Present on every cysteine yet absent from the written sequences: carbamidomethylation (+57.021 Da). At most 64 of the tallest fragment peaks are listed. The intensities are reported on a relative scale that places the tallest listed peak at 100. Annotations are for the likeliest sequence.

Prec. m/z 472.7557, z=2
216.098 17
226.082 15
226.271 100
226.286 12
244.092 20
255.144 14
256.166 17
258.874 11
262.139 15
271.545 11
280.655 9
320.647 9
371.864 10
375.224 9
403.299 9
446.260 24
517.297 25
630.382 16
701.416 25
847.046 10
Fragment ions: 262.139 = y2 +DK; 375.224 = y3 +L; 446.260 = y4 +A; 517.297 = y5 +A; 630.382 = y6 +L; 701.416 = y7 +A; 244.092 = b2 +NE; 226.082 = b2-18; 216.098 = a2; 256.166 = internal-ALA
Candidates, best first: {"NEALAALDK": 0.99}
Share of listed intensity explained: 48% | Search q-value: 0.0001 | From protein: Proton pump-interactor 1 (CHLRE_03g194350v5, A0A2K3DYI3) | Location: 280-288 | Measured neutral mass: 943.497 Da | Residues the ladder does not order: N1-E2, D8-K9

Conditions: The study covers Synechocystis sp. PCC 6803 and Chlamydomonas reinhardtii. Recorded for this sample: extract: co-immunoprecipitation eluate, in-gel trypsin digest. The peptides result from digestion with trypsin. Note that fragmentation was by HCD.